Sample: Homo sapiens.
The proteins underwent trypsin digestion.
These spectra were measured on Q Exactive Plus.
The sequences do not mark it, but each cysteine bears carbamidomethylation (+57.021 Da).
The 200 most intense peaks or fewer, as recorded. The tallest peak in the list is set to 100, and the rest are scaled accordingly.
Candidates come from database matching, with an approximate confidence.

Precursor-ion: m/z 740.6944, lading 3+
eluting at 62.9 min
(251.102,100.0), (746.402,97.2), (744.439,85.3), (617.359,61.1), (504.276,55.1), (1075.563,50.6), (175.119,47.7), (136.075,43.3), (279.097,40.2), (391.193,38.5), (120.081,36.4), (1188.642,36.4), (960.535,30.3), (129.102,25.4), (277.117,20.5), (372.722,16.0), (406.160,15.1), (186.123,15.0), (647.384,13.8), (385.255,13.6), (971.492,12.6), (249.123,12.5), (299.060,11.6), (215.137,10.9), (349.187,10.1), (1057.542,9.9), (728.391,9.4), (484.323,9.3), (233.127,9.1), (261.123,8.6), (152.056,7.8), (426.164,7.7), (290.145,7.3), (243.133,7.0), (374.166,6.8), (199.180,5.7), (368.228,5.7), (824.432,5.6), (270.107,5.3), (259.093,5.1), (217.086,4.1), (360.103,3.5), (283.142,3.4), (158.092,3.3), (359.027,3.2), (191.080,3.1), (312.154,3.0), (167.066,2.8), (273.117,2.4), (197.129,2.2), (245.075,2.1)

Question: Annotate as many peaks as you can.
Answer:
175.119 → y1
290.145 → y2
391.193 → y3
504.276 → y4
617.359 → y5
746.402 → y6
960.535 → y8
1075.563 → y9
1188.642 → y10
971.492 → y16++
279.097 → b2
426.164 → b3
158.092 → y1-NH3
273.117 → y2-NH3
374.166 → y3-NH3
728.391 → y6-H2O
1057.542 → y9-H2O
824.432 → y14-H2O++
251.102 → a2
186.123 → internal GK
197.129 → internal TI-H2O
215.137 → internal TI
243.133 → internal IE
249.123 → internal FE-CO
259.093 → internal EE
277.117 → internal FE
349.187 → internal YGK
406.160 → internal FEE
120.081 → Imm-F
136.075 → Imm-Y

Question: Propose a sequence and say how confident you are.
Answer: DYFEEYGKIDTIEIITDR
Confidence in the match: 0.99

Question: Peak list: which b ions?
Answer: b2 and b3.

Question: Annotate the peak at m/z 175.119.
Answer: You are looking at y1 at m/z 175.119, which corresponds to the last residue (R), charge 1+.

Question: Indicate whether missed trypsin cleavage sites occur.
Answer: Yes, 1: after K8.